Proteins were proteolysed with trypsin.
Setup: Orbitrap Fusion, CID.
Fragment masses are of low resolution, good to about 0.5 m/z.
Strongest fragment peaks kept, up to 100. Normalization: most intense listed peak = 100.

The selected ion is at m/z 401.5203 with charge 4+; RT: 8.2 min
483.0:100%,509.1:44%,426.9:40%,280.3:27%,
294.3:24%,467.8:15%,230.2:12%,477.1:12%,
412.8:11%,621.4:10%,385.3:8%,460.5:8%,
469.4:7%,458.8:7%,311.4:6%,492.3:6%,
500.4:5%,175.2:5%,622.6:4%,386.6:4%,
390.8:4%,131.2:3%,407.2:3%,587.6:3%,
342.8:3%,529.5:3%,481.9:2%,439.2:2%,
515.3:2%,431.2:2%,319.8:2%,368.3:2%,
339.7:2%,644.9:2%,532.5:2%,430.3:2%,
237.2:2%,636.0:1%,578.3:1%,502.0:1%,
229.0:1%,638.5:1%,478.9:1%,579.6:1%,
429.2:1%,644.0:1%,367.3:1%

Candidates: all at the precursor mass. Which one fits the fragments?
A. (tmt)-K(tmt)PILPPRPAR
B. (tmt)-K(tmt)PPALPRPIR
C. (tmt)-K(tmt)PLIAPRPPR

Option: B; peptide: (tmt)-K(tmt)PPALPRPIR.

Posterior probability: 99%
Peak identities:
y1	175.2
b1^2	294.3
b2^2	342.8
y3	385.3
b4^2	426.9
y8^2	460.5
b9^3	477.1
b5^2	483.0
y9^2	509.1
b1	587.6
y5-NH3	621.4